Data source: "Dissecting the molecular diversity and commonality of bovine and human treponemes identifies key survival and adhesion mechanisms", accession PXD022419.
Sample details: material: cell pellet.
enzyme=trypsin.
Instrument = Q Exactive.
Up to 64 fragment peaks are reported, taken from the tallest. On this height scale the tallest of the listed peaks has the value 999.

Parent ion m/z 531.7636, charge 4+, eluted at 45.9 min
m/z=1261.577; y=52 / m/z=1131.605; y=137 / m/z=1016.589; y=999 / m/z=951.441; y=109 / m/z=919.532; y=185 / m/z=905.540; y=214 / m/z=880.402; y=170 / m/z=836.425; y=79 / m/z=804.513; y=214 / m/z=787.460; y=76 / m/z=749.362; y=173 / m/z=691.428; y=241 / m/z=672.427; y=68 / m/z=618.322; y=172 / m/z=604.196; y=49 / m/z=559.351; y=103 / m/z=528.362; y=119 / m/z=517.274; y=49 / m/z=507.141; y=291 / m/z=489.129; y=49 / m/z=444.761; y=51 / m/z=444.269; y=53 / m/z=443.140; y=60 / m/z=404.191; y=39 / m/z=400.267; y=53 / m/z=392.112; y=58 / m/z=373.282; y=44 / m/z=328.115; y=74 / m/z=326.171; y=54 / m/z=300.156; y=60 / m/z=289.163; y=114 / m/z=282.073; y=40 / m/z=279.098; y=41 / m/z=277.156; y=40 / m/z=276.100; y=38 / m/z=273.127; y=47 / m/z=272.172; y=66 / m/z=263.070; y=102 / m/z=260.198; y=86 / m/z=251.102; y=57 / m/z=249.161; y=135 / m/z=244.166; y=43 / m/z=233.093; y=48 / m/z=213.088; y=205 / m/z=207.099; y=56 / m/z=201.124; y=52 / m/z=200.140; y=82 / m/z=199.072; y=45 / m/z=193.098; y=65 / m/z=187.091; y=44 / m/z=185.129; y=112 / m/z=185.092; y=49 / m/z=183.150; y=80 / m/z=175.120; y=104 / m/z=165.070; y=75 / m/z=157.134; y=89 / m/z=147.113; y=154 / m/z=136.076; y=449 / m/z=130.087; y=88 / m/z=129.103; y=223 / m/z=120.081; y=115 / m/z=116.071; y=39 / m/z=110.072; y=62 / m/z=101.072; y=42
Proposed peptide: M[+15.9949]DEDPILYDPDIYKRPK (almost certain)
Molecular formula: C95H146N22O31S
Precursor error: +0.4 ppm
Backbone bonds with an ion: 12 of 16
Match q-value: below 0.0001
Protein match: (R)-2-hydroxyglutaryl-CoA dehydratase subunit beta (hgdB, A0A0B7GRP3)
Peaks accounted for: 147.113 [y1], 244.166 [y2], 400.267 [y3], 528.362 [y4], 691.428 [y5], 804.513 [y6], 919.532 [y7], 1016.589 [y8], 263.070 [b2], 392.112 [b3], 507.141 [b4], 604.196 [b5], 129.103 [y1-H2O], 130.087 [y1-NH3], 199.072 [b2-CH4SO], 328.115 [b3-CH4SO], 443.140 [b4-CH4SO], 489.129 [b4-H2O], 185.092 [int. DP-CO], 213.088 [int. DP], 249.161 [int. LY-CO], 251.102 [int. YD-CO], 277.156 [int. LY], 279.098 [int. YD], 326.171 [int. DPI], 136.076 [imm. Y]